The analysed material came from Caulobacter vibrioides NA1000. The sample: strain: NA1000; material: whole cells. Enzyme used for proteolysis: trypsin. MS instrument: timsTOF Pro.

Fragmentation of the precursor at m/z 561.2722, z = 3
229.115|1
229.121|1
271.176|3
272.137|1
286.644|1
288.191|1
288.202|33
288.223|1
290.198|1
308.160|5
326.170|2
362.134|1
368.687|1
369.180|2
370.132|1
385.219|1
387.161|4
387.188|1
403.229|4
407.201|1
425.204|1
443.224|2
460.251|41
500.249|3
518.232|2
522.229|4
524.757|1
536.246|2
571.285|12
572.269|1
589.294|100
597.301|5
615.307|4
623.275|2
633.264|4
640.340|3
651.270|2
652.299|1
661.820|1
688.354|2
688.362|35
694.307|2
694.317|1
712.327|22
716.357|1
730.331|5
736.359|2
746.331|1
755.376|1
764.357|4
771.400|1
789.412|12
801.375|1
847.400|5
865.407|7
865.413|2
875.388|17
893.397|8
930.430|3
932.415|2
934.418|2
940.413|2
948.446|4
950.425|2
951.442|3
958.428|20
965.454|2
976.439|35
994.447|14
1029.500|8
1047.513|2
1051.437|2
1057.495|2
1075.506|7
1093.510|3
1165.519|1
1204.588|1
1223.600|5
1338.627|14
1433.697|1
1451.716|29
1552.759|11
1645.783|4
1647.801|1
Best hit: ETIDRDYTVEGDLR, probability 99%
Mods: none | Chemical formula: C70H112N20O28 | Precursor error: -0.4 ppm | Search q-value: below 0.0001 | Precursor neutral mass: 1680.795 Da
Explained peaks:
y2-NH3+	271.176
internal DR	272.137
y2+	288.202
b5++	308.160
b3-H2O+	326.170
y3-H2O+	385.219
internal DRD	387.161
internal TVEG	387.188
y3+	403.229
y4-NH3+	443.224
y4+	460.251
internal IDRD	500.249
internal RDYT	536.246
y5-H2O+	571.285
y5-NH3+	572.269
y5+	589.294
b5-H2O+	597.301
b5+	615.307
y6+	688.362
b6-H2O+	712.327
b6+	730.331
y7-H2O+	771.400
y7+	789.412
a7+	865.407
b7-H2O+	875.388
b7+	893.397
b8-H2O+	976.439
b8+	994.447
b9-H2O+	1075.506
b9+	1093.510
y10+	1223.600
y11+	1338.627
y12-H2O+	1433.697
y12+	1451.716
y13+	1552.759